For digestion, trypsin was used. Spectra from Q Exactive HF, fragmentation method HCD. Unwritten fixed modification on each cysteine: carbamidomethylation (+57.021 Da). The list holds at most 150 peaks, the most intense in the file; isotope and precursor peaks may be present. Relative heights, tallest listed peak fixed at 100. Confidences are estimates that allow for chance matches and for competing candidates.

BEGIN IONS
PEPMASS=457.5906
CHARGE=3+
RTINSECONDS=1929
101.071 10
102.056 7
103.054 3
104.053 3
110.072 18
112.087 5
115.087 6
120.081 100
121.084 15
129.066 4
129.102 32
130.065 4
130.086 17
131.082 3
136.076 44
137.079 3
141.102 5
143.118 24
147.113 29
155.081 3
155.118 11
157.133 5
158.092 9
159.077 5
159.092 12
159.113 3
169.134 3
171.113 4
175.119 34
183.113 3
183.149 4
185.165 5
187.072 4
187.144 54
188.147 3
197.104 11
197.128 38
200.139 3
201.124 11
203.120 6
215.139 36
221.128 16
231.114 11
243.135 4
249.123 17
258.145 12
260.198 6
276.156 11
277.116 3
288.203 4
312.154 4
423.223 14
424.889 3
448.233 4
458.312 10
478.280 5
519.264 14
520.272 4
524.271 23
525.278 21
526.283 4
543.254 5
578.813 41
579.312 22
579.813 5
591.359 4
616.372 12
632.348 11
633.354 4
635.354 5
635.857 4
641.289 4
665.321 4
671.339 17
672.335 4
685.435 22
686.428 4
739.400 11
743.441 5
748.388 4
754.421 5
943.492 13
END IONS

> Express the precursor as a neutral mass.
Computed: 1369.750 Da. Method: (m/z − 1.00728) × 3.

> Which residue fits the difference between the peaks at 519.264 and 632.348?
Taking the difference yields 113.084, in agreement with leucine or isoleucine (L/I), residue mass 113.084.

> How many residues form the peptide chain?
It has 12 residues.

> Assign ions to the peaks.
175.119 y1+, 448.233 y3+, 519.264 y4+, 632.348 y5+, 943.492 y8+, 578.813 y10++, 635.354 y11++, 215.139 b2+, 739.400 b7+, 158.092 y1-NH3+, 197.128 b2-H2O+, 187.144 a2+, 312.154 internal PVD, 112.087 imm. R-NH3, 159.092 imm. W, 188.147 a2+ 13C, 520.272 y4+ 13C, 579.312 y10++ 13C, 579.813 y10++ 13C2, 633.354 y5+ 13C, 635.857 y11++ 13C

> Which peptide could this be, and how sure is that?
TLGRPVDIASWR, probability 0.99

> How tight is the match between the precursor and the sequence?
With a calculated m/z of 457.5895, the error comes to +2.4 ppm.